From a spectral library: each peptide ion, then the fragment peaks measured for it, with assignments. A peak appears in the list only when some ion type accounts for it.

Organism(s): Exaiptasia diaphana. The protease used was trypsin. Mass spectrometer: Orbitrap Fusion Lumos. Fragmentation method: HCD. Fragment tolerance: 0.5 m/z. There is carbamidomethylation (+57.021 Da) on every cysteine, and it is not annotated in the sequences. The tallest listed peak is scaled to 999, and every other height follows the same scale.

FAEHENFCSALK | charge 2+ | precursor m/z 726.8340
(129.2,543) [y1-18]
(147.1,517) [y1]
(191.1,199) [a2]
(219.2,210) [b2]
(260.2,295) [y2]
(457.2,173) [a4]
(485.1,180) [b4]
(553.5,999) [y9^2+]
(578.2,206) [y5]
(614.2,195) [b5]
(653.4,340) [y11^2+]
(718.0,256) [prec-18^2+]
(839.3,377) [y7]
(840.3,157) [y7 iso1]
(875.2,190) [b7]
(968.3,498) [y8]
(969.3,275) [y8 iso1]
(1105.4,291) [y9 or b9-17]
(1193.3,175) [b10]
Certainty: near certain

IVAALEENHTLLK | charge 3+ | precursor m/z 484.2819
(129.1,818) [y1-18]
(147.0,381) [y1]
(185.1,999) [a2]
(213.1,365) [b2]
(242.1,234) [y2-18]
(284.2,268) [b3]
(427.9,453) [y7^2+]
(456.2,304) [y4-18]
(548.6,355) [y9^2+]
(584.4,314) [y10^2+]
(611.4,239) [y5]
(619.6,360) [y11^2+]
(854.4,340) [y7]
(983.4,360) [y8]
Certainty: near certain

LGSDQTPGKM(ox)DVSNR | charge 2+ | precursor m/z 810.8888
(475.2,197) [y4]
(510.3,363) [y9^2+]
(584.3,356) [b6-18]
(602.2,248) [b6]
(726.0,180) [y13^2+]
(737.2,160) [y6]
(738.2,209) [b8-18]
(1019.4,999) [y9]
(1020.4,606) [y9 iso1]
Certainty: near certain

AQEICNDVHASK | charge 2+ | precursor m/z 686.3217
(147.1,157) [y1]
(183.1,398) [b2-17]
(200.1,897) [b2]
(234.2,201) [y2]
(305.1,208) [y3]
(329.1,713) [b3]
(442.2,457) [y4]
(465.9,188) [y8^2+]
(522.1,163) [y9^2+]
(541.2,255) [y5]
(586.9,204) [y10^2+]
(656.2,258) [y6]
(677.4,228) [prec-18^2+]
(770.3,286) [y7]
(913.3,168) [b8-17 or y8-17]
(930.3,999) [y8]
(931.3,458) [y8 iso1]
(1043.4,503) [y9]
(1044.4,299) [y9 iso1]
(1172.4,579) [y10]
(1173.4,403) [y10 iso1]
Certainty: near certain